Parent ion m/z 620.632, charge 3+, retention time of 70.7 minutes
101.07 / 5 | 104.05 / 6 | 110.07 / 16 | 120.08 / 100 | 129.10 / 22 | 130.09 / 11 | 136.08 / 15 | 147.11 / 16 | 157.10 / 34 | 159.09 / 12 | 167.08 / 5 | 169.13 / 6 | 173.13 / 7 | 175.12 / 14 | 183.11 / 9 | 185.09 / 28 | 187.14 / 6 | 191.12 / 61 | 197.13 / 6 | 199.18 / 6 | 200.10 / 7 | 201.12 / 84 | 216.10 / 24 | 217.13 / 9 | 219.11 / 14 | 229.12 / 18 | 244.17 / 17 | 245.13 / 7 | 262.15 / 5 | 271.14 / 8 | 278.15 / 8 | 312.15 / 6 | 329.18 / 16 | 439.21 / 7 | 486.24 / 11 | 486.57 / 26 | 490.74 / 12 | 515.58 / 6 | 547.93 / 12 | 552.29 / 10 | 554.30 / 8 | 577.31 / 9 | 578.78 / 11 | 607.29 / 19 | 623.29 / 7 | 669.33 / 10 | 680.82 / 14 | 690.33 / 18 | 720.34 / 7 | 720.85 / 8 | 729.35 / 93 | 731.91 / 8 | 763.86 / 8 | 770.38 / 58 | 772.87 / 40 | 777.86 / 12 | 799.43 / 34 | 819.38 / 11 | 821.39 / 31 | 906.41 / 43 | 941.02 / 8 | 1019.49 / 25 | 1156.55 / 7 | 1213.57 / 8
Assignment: AFPSPFGHLSEGFSHSR (0.99)
Modified residues: none
Theoretical neutral mass: 1858.8751 Da
Explained intensity: 67%
Protein: Sequestosome-1 (SQSTM1, Q13501)
Protein positions: 167-183
Taxon: Homo sapiens
Precursor neutral mass: 1858.874 Da
Order not fixed by the main ion series: A1-F2, G12-F13, S14-H15
Identified fragments: 175.12: y1, 262.15: y2, 486.24: y4, 690.33: y6, 819.38: y7, 906.41: y8, 1019.49: y9, 1156.55: y10, 578.78: y10(2+), 1213.57: y11, 607.29: y11(2+), 680.82: y12(2+), 729.35: y13(2+), 772.87: y14(2+), 515.58: y14(3+), 821.39: y15(2+), 547.93: y15(3+), 219.11: b2, 720.34: y13-H2O(2+), 763.86: y14-H2O(2+), 191.12: a2, 157.10: int(PS-CO), 167.08: int(PS-H2O), 173.13: int(LS-CO), 183.11: int(LS-H2O), 185.09: int(PS), 201.12: int(LS), 217.13: int(FP-CO), 245.13: int(FP), 439.21: int(PFGH), 552.29: int(PFGHL), 623.29: int(PSPFGH), 110.07: imm(H), 120.08: imm(F), 720.85: y13-H2O(2+) iso1

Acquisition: Sample from Homo sapiens. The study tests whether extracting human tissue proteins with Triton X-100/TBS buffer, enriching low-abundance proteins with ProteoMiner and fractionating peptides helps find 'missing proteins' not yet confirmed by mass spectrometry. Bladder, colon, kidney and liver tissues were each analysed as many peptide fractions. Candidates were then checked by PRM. Recorded for this sample: material: bladder tissue; method: LC-MS/MS, Q Exactive HF. MS2 fragmentation method: HCD.